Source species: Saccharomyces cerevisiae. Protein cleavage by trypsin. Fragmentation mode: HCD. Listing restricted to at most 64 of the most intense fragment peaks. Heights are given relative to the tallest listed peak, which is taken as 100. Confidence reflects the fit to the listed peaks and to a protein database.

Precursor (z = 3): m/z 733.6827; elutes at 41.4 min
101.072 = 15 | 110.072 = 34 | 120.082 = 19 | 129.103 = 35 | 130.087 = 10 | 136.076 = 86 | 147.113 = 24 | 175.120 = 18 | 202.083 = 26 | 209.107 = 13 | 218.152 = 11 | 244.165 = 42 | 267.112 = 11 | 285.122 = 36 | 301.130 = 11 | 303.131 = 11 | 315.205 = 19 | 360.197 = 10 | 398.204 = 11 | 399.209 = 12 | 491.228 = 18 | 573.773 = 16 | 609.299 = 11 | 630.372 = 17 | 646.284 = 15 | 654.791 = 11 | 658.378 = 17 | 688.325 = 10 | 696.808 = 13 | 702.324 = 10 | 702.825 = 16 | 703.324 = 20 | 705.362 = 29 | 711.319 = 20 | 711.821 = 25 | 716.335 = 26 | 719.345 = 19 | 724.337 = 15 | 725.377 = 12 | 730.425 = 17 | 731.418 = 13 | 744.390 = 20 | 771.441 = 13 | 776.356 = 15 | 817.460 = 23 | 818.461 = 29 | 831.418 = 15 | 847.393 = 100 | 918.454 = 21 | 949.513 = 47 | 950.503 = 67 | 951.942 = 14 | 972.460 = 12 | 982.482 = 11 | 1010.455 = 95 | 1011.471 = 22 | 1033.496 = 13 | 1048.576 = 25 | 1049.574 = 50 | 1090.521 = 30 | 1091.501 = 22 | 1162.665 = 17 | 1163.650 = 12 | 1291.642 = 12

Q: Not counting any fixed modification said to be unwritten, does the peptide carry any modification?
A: Yes (cyclisation to pyroglutamate on the N-terminus).

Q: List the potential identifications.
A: (pyro)-QELHVEGAYVGDSSNDTVAPK (99%)

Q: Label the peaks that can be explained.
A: {"101.07": "immonium Q", "110.07": "immonium H", "129.10": "y1-H2O", "130.09": "y1-NH3", "136.08": "immonium Y", "147.11": "y1", "202.08": "int SN", "244.17": "y2", "315.21": "y3", "491.23": "b4", "703.32": "y14-H2O++", "719.35": "b6", "744.39": "y7", "776.36": "b7", "831.42": "y8", "847.39": "b8", "918.45": "y9", "1010.46": "b9", "1033.50": "y10", "1090.52": "y11", "1091.50": "b10-H2O"}

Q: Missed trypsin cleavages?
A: None present.

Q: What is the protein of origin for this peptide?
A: Altered inheritance of mitochondria protein 24, mitochondrial (AIM24, P47127), residues 247 to 267.

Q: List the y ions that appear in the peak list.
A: y1, y2, y3, y7, y8, y9, y10 and y11.

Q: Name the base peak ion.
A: Peak m/z 847.393 -> b8: the first 8 residues (QELHVEGA), charge 1+.